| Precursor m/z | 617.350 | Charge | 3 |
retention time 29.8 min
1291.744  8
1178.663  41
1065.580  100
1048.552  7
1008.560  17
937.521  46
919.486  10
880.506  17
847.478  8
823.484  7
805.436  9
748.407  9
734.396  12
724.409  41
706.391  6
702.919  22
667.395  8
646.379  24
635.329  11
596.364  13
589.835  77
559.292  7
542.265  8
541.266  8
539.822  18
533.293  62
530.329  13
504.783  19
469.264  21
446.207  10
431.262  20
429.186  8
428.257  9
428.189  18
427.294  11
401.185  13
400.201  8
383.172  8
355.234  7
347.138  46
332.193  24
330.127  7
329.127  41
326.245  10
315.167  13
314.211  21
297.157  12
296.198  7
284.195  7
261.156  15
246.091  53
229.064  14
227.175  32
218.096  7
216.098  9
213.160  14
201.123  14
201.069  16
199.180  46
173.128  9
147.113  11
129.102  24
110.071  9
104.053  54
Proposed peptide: MNTVLIIGAGGVGHVVANK, confident, 99%
Molecular formula: C81H140N24O23S; Calculated monoisotopic mass: 1849.0244 Da; Backbone bonds with an ion: 17 of 18; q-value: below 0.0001; Protein match: Saccharopine dehydrogenase (Amuc_0148, B2ULU8); Residues: 1-19; Species: Akkermansia muciniphila; Residues whose order the peaks leave open: M1-N2
Peak identities: {"y1": 147.113, "y2": 261.156, "y3": 332.193, "y4": 431.262, "y5": 530.329, "y6": 667.395, "y7": 724.409, "y8": 823.484, "y9": 880.506, "y10": 937.521, "y10^2": 469.264, "y11": 1008.560, "y11^2": 504.783, "y12": 1065.580, "y12^2": 533.293, "y13": 1178.663, "y13^2": 589.835, "y14": 1291.744, "y14^2": 646.379, "y15^2": 702.919, "b2": 246.091, "b3": 347.138, "b4": 446.207, "b5": 559.292, "y1-H2O": 129.102, "y3-NH3": 315.167, "y12-NH3": 1048.552, "b2-NH3": 229.064, "b3-H2O": 329.127, "b5-NH3": 542.265, "a2": 218.096, "int. TV-CO": 173.128, "int. LI-CO": 199.180, "int. TV": 201.123, "int. VL": 213.160, "int. NT": 216.098, "int. LI": 227.175, "int. IIG": 284.195, "int. VLI": 326.245, "int. IIGA": 355.234, "int. TVLI": 427.294, "imm. M": 104.053, "imm. H": 110.071}

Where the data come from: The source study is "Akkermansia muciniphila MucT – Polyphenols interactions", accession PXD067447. The sample is from Akkermansia muciniphila ATCC BAA-835. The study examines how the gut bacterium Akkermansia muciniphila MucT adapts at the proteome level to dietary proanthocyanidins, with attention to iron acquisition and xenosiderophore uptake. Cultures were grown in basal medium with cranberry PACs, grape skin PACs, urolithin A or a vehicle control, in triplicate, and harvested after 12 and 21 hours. The protease here was trypsin. Instrument and fragmentation method: Orbitrap Exploris 480, HCD.